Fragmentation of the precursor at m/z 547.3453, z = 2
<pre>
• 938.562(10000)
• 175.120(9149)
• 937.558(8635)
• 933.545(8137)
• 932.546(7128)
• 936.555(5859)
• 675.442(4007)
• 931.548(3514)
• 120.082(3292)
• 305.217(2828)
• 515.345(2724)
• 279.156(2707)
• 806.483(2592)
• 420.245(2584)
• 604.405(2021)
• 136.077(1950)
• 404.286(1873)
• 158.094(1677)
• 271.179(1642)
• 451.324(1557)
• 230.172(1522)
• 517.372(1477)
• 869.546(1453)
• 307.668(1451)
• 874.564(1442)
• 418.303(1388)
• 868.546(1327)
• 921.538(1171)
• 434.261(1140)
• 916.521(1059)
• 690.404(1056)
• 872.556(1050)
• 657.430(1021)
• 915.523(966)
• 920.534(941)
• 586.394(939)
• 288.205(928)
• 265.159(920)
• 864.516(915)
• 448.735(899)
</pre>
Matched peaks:
mz,ion
175.120,y1
288.205,y2
690.404,y6
404.286,b1
517.372,b2
604.405,b3
675.442,b4
806.483,b5
158.094,y1-NH3
271.179,y2-NH3
586.394,b3-H2O
657.430,b4-H2O
305.217,whole tag
Assignment: [+304.2071]-VLSAMIR - 99%
PTMs: a TMTpro tag on the N-terminus
Cleavages seen: 6 of 6
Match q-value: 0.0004

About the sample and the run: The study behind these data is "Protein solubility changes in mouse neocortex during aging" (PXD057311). Species: Mus musculus. The sample: run type: fraction series; material: neocortex; fraction: basic pH fraction 30. The proteins had been digested by trypsin. The peptide ions were fragmented by HCD; the mass spectrometer was Orbitrap Exploris 480.